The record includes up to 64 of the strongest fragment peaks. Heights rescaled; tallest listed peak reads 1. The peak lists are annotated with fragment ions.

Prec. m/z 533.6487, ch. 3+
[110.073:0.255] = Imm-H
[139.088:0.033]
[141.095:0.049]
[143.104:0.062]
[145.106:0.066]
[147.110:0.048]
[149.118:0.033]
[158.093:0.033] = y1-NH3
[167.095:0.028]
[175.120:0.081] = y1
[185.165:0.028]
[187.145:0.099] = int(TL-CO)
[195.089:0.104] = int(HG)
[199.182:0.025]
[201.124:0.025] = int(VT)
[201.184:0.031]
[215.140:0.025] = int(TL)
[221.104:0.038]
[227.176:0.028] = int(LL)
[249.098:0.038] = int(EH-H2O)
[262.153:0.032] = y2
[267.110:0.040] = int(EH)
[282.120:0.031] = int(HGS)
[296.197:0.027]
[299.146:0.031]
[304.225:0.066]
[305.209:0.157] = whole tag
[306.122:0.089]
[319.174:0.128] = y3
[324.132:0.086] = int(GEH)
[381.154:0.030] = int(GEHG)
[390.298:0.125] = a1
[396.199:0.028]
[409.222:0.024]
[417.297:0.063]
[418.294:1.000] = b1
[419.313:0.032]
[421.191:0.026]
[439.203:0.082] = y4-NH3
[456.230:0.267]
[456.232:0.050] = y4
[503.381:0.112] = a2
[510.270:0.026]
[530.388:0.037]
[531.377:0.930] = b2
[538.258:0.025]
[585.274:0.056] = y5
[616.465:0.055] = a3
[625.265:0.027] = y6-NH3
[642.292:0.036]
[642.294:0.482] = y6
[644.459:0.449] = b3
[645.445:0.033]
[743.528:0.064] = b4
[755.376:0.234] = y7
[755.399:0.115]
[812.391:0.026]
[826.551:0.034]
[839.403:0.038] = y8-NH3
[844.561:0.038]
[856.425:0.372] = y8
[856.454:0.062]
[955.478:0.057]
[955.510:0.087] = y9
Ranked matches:
  [iTRAQ8plex]-LLLVTLGEHGSR [firm]
Molecular formula: C64[13C]7H123N20[15N]O20
Calculated mass: 1597.9458 Da
Intensity explained: 77%
Observed mass: 1597.924 Da
Stretches of unproven order: none

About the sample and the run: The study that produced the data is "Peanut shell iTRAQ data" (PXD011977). Sample origin: Arachis hypogaea. Experimental condition: run type: fraction series; material: shell; extract: high-pH reversed-phase peptide fraction; itraq channels: mixed treatment conditions. Digested with trypsin. Acquisition instrument: TripleTOF 5600.